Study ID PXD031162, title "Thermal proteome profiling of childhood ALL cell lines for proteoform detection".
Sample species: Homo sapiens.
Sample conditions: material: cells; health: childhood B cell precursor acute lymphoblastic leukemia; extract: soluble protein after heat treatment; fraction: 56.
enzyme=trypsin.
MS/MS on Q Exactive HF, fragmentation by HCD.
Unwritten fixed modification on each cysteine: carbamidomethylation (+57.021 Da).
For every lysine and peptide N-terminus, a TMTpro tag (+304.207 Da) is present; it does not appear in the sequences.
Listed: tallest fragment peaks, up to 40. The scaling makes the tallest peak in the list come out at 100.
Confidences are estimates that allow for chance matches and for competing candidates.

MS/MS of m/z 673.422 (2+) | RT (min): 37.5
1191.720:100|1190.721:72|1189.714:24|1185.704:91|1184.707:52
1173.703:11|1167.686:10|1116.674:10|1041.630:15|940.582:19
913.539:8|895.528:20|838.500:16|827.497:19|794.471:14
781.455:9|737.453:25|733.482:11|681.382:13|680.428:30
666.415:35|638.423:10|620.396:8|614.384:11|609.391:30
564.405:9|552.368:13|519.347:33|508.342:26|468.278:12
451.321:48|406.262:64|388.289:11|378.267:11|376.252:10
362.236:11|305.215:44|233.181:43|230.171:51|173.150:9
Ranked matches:
1. TLSAAFK - 85%
2. anything else - 15%
Modifications: only the fixed ones | Explained intensity: 24% | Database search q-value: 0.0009 | Protein match: Dimethyladenosine transferase (DIMT1, Q9UNQ2) | Organism: Homo sapiens
Peak identities: intact tag at 305.215, a1 at 378.267, b1 at 406.262, y1 at 451.321, b2 at 519.347, y5 at 827.497, b6 at 895.528, y6 at 940.582